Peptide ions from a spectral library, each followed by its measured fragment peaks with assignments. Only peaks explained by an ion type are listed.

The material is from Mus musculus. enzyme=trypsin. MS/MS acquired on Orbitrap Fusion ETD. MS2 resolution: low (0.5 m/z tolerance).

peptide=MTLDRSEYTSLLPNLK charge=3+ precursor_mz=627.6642
1) 875.60 <29.5> "y15++"
2) 868.22 <25.8> "b15++"
3) 784.46 <35.7> "y7"
4) 697.46 <62.0> "y6"
5) 649.48 <34.1> "b11++"
6) 600.30 <26.0> "b5-NH3"
7) 592.88 <41.1> "b10++"
8) 585.32 <35.3> "y5 isotope"
9) 584.33 <100.0> "y5"
10) 472.26 <23.1> "y4 isotope"
11) 471.29 <73.6> "y4"
Assignment confidence: 99%